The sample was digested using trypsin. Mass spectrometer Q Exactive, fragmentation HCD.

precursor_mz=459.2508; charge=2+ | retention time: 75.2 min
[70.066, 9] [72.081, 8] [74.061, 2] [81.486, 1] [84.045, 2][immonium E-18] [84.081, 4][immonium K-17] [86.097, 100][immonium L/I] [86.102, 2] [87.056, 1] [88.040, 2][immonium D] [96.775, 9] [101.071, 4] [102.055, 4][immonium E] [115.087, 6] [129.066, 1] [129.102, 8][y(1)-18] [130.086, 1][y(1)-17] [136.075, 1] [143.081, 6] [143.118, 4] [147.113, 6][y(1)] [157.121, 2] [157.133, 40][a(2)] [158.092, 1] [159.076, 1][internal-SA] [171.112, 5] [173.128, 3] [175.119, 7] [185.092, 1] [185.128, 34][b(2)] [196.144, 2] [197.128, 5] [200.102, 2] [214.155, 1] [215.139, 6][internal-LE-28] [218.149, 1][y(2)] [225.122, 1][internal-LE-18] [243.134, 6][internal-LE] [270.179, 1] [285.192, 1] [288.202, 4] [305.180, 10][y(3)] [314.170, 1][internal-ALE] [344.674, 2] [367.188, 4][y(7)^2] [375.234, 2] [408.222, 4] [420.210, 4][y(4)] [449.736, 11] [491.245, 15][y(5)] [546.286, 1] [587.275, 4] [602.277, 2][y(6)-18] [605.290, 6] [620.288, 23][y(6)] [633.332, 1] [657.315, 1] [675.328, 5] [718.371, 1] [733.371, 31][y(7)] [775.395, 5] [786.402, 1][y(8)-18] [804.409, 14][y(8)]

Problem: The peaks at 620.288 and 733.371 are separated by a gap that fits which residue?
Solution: The interval measures 113.083 and matches leucine or isoleucine (L/I), residue mass 113.084.

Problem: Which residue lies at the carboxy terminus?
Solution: The residue is lysine (K).

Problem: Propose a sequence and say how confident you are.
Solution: LALEADSAK, almost certain

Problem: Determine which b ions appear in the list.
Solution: b2.

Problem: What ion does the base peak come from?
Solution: Ion: immonium L/I. m/z: 86.097. Corresponds to the immonium ion of leucine or isoleucine.

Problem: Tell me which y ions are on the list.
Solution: y1, y2, y3, y4, y5, y6, y7 and y8.

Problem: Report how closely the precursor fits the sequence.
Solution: Theory gives m/z 459.2506; the error is then +0.5 ppm.